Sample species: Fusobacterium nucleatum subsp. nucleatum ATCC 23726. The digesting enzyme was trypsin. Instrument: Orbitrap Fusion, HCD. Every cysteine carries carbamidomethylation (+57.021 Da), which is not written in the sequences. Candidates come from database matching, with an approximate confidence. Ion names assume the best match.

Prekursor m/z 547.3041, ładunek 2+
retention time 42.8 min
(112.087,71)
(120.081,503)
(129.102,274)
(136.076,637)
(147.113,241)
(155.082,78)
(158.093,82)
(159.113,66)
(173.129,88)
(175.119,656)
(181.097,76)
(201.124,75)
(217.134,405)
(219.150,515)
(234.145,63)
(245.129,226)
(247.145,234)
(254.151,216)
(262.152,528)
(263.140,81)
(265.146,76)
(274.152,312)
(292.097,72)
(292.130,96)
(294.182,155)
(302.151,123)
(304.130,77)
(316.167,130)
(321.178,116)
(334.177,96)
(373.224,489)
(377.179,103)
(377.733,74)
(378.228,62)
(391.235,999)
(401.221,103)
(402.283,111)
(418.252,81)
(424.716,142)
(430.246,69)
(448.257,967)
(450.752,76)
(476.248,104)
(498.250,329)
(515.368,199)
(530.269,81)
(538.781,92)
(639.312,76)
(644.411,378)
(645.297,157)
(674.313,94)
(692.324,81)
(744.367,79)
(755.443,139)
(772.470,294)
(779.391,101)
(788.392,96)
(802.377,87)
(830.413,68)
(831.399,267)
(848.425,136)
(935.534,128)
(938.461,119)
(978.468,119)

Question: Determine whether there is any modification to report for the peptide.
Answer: No modification to report.

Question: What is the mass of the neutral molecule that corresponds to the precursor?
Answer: M = (m/z − 1.00728) × 2 = 1092.594 Da.

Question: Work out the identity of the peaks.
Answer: immonium R-NH3 (112.087), immonium Y (136.076), y1-NH3+ (158.093), y1+ (175.119), b3-H2O+ (304.130), y6-H2O++ (377.733), y6-NH3++ (378.228), y3+ (402.283), y4+ (515.368), y5+ (644.411), b6-H2O+ (674.313), b6+ (692.324), y6-NH3+ (755.443), y6+ (772.470), y7+ (935.534)

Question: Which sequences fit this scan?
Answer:
1. GTYQEIVKR (almost certain)